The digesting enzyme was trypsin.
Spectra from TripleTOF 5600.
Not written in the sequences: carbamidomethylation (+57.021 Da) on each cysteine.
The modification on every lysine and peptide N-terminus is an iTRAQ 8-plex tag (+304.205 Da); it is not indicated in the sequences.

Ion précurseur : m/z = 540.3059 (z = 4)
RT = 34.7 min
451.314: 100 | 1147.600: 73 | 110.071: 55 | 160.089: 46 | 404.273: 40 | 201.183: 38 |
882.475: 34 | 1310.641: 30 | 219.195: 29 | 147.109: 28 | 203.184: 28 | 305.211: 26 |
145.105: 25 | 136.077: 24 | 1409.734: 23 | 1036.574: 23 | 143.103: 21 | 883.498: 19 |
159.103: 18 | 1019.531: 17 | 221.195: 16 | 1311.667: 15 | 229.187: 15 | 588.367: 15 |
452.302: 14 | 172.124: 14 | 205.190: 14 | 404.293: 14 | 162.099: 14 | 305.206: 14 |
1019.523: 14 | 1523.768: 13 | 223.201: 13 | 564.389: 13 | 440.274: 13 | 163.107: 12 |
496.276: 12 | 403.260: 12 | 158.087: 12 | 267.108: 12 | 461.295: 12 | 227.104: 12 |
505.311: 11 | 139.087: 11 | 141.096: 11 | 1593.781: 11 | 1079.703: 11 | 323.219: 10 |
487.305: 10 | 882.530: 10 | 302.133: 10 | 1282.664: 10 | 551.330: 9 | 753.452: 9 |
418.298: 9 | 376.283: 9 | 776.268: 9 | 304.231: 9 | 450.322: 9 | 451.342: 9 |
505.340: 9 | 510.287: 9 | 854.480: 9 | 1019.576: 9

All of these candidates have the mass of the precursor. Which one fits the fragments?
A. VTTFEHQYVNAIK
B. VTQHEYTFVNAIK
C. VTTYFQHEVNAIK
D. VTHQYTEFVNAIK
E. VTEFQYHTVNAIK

Choose A, VTTFEHQYVNAIK.

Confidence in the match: 0.99
Annotation:
* 451.314 = y1
* 564.389 = y2
* 404.273 = b1
* 753.452 = b4
* 882.475 = b5
* 1019.531 = b6
* 1147.600 = b7
* 1310.641 = b8
* 1409.734 = b9
* 1523.768 = b10
* 487.305 = b2-H2O
* 588.367 = b3-H2O
* 376.283 = a1
* 854.480 = a5
* 1282.664 = a8
* 110.071 = imm(H)
* 136.077 = imm(Y)
* 305.211 = whole tag